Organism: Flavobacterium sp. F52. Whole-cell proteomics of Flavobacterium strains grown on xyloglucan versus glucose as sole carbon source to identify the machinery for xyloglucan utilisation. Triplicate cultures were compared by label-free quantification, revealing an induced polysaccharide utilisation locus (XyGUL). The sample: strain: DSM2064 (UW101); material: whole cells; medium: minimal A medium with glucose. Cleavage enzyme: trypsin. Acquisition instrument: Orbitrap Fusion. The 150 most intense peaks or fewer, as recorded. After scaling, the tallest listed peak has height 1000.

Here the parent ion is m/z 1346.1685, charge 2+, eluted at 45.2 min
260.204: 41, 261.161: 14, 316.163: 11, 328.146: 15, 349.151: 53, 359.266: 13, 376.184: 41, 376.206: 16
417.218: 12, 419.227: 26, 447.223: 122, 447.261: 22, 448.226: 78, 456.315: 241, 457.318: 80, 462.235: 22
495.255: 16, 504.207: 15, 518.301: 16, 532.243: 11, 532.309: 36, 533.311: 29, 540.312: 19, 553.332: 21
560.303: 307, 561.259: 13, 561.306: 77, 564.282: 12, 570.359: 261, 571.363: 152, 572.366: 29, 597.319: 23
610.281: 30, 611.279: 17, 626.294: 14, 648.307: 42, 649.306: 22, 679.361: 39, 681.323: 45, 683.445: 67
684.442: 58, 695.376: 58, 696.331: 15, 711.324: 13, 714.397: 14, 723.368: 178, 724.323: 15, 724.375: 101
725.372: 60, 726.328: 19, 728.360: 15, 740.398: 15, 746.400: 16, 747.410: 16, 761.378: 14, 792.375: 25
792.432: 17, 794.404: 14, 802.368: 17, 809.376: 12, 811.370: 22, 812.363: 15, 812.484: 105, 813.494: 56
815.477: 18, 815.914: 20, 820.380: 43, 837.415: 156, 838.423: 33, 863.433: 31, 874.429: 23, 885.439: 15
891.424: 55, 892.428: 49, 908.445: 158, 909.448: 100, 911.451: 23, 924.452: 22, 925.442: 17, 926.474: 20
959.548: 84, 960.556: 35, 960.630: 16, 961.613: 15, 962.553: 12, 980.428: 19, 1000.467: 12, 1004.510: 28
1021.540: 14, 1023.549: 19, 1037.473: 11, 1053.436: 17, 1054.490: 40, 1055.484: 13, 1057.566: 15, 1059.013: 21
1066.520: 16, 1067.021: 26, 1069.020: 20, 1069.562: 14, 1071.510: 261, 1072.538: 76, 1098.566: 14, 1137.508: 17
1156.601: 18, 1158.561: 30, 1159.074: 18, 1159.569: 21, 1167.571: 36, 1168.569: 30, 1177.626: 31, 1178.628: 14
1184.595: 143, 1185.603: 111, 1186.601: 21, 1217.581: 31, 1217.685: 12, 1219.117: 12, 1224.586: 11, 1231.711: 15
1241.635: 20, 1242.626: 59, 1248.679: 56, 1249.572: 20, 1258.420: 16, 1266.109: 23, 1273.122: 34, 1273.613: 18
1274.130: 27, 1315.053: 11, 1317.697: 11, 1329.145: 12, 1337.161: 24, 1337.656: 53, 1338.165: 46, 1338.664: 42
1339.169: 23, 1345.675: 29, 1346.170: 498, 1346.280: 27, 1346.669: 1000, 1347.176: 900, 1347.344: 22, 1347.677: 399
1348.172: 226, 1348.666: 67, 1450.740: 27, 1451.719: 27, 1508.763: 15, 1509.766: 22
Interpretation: FIDALYNAYIGSDASMFEINPVLK - 0.99
Mods: none | Elemental formula: C125H187N27O37S | Monoisotopic mass: 2690.3302 Da | Explained intensity: 76% | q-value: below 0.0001 | From protein: Succinate--CoA ligase [ADP-forming] subunit beta (sucC, A0AAC9CYZ6) | Precursor neutral mass: 2690.322 Da | Order taken from the database: F1-I2, S12-D13, S15-M16, V22-K24
Annotated peaks: 261.161 -> b2, 349.151 -> int(YNA), 359.266 -> y3, 376.184 -> b3, 419.227 -> a4, 447.223 -> b4, 448.226 -> b4 isotope, 456.315 -> y4, 457.318 -> y4 isotope, 462.235 -> int(ALYN), 532.309 -> a5, 553.332 -> y5-NH3, 560.303 -> b5, 561.306 -> b5 isotope, 570.359 -> y5, 571.363 -> y5 isotope, 572.366 -> y5 2nd isotope, 683.445 -> y6, 695.376 -> a6, 723.368 -> b6, 724.375 -> b6 isotope, 725.372 -> b6 2nd isotope, 812.484 -> y7, 813.494 -> y7 isotope, 820.380 -> b7-NH3, 837.415 -> b7, 838.423 -> b7 isotope, 891.424 -> b8-NH3, 892.428 -> b8-NH3 isotope, 908.445 -> b8, 909.448 -> b8 isotope, 959.548 -> y8, 960.556 -> y8 isotope, 1054.490 -> b9-NH3, 1055.484 -> b9-NH3 isotope, 1066.520 -> y19^2+, 1067.021 -> y19^2+ isotope, 1071.510 -> b9, 1156.601 -> a10, 1158.561 -> y21^2+, 1167.571 -> b10-NH3, 1168.569 -> b10-NH3 isotope, 1177.626 -> y10, 1178.628 -> y10 isotope, 1184.595 -> b10, 1185.603 -> b10 isotope, 1186.601 -> b10 2nd isotope, 1224.586 -> b11-NH3, 1241.635 -> b11, 1248.679 -> y11, 1337.161 -> p-H2O^2+, 1337.656 -> p-NH3^2+, 1338.165 -> p-NH3^2+ isotope, 1338.664 -> p-NH3^2+ 2nd isotope, 1339.169 -> p-NH3^2+ 3rd isotope, 1346.170 -> p^2+, 1346.669 -> p^2+ isotope, 1347.176 -> p^2+ 2nd isotope, 1347.677 -> p^2+ 3rd isotope, 1450.740 -> y13